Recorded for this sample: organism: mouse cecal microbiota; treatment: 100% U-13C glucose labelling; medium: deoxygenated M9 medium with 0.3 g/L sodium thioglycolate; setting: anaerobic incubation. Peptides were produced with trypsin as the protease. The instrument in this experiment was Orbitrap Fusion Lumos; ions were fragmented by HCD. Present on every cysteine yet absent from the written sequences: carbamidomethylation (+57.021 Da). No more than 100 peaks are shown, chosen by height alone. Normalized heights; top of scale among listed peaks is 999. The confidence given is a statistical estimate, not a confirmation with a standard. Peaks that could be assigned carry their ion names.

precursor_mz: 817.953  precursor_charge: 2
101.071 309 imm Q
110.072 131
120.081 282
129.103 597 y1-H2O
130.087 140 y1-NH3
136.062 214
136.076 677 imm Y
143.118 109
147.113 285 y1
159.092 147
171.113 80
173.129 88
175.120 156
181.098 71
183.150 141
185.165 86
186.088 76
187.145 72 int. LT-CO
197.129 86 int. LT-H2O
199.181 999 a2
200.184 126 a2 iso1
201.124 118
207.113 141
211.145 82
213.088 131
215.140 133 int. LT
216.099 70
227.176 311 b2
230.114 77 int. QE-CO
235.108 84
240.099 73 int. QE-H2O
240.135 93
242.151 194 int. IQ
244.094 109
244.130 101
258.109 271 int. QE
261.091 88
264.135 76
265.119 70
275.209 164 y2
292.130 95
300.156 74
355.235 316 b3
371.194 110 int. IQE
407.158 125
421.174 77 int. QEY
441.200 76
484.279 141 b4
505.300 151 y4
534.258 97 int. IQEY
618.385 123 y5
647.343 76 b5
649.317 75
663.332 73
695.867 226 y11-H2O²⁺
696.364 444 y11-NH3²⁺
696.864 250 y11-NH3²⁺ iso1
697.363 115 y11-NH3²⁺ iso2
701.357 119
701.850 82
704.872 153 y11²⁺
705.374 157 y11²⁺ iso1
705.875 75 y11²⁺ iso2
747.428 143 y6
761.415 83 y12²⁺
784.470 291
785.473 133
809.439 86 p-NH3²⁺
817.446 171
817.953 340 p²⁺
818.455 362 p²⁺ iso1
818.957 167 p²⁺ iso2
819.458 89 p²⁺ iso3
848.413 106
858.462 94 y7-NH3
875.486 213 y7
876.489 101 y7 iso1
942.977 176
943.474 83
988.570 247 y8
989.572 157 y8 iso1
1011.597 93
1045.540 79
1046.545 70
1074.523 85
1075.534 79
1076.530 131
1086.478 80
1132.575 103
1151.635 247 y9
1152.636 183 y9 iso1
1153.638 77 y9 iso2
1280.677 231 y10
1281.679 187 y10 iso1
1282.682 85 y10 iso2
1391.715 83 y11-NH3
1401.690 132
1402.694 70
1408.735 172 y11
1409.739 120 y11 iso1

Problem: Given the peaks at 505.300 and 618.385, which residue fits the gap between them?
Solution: The gap comes to 113.085. The residue that fits is leucine or isoleucine (L/I), residue mass 113.084.

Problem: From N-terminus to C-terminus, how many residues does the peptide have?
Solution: It contains 13 residues.

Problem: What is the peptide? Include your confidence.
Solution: LIQEYLQELTEKK
How sure: 99%

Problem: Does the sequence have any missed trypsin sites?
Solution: 1, after K12.

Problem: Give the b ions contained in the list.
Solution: b2, b3, b4 and b5.

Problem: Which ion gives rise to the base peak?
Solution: m/z 199.181 = a2; the first 2 residues (LI), charge 1+, minus CO.